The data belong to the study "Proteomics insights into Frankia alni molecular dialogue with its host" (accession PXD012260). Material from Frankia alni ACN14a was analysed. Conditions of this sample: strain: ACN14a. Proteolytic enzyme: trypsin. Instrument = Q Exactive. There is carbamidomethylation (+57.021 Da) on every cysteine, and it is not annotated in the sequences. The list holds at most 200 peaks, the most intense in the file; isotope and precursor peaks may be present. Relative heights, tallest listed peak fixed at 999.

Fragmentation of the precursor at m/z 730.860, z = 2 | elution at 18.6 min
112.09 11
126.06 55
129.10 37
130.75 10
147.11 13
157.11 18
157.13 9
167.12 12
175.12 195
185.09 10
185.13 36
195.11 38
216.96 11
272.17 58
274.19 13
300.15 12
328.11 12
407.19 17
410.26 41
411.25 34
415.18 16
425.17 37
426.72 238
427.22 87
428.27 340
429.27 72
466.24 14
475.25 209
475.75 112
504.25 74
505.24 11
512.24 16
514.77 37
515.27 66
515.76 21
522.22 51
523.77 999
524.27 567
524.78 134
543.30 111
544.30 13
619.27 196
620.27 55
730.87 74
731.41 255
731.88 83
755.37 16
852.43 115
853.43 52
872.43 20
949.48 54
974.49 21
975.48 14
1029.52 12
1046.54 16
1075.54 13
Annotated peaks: y1 (175.12), y3 (428.27), y4 (543.30), y6 (755.37), y7 (852.43), y7(2+) (426.72), y8 (949.48), y8(2+) (475.25), y9 (1046.54), y9(2+) (523.77), b2 (185.13), b3 (300.15), b4 (415.18), b5 (512.24), y1-18 (157.11), y3-18 (410.26), y3-17 (411.25), y8-18(2+) (466.24), y9-17 (1029.52), y9-18(2+) (514.77), y9-17(2+) (515.27), b2-18 (167.12), a2 (157.13), internal PP (195.11), internal DDP (328.11), internal DPPP (407.19), internal DDPP (425.17), internal PPPPD (504.25), internal PPPDD (522.22), internal PPPPDD (619.27), immonium R-17 (112.09), y7(2+) M+1 (427.22), y3 M+1 (429.27), y8(2+) M+1 (475.75), internal PPPPD M+1 (505.24), y9(2+) M+1 (524.27), y9(2+) M+2 (524.78), y4 M+1 (544.30), internal PPPPDD M+1 (620.27), y7 M+1 (853.43)
Interpretation: LADDPPPPDDPRR
Posterior probability: 0.99
Calculated monoisotopic mass: 1459.7056 Da
Bonds covered: 9 of 12
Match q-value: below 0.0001
Source protein: Acetyltransferase (FRAAL1305, Q0RR56)
Organism: Frankia alni
Residues the ladder does not order: L1-A2, P8-D9, P11-R12